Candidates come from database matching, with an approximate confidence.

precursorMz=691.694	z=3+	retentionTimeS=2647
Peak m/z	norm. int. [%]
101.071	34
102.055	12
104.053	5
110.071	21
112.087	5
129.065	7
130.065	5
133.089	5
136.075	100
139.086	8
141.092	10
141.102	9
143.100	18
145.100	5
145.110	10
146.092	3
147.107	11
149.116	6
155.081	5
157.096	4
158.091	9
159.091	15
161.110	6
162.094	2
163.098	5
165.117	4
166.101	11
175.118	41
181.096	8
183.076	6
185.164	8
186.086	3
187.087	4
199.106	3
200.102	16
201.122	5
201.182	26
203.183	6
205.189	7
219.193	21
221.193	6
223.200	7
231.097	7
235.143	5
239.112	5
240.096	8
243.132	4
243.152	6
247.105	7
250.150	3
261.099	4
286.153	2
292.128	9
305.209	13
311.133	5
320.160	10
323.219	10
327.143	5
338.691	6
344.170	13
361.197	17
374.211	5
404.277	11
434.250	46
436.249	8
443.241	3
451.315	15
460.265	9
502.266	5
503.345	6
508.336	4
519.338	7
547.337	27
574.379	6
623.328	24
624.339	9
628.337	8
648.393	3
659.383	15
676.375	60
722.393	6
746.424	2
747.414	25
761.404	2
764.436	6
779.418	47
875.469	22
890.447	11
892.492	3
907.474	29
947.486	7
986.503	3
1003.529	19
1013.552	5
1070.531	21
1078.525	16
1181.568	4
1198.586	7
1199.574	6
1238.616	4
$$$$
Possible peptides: {"(itraq8)-ELEAQQYQGVYVWR": 0.99}
Mods: an iTRAQ 8-plex tag on the N-terminus; Elemental formula: C88[13C]7H141N24[15N]O27; Monoisotopic mass: 2072.0634 Da; Intensity explained: 59%; Cleavages seen: 13 of 13; Species: Ctenopharyngodon idella
Annotated peaks: 175.12 y1, 361.20 y2, 460.27 y3, 623.33 y4, 722.39 y5, 779.42 y6, 907.47 y7, 1070.53 y8, 1198.59 y9, 434.25 b1, 547.34 b2, 676.38 b3, 747.41 b4, 875.47 b5, 1003.53 b6, 158.09 y1-NH3, 344.17 y2-NH3, 443.24 y3-NH3, 890.45 y7-NH3, 1181.57 y9-NH3, 986.50 b6-NH3, 519.34 a2, 648.39 a3, 157.10 int(GV), 186.09 int(QG), 200.10 int(AQ), 243.13 int(LE), 286.15 int(VW), 292.13 int(QY), 320.16 int(GVY), 101.07 Imm-Q, 102.06 Imm-E, 112.09 Imm-R-NH3, 136.08 Imm-Y, 159.09 Imm-W, 305.21 tag ion

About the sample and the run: The proteins underwent trypsin digestion. Tandem mass spectra were obtained on Q Exactive.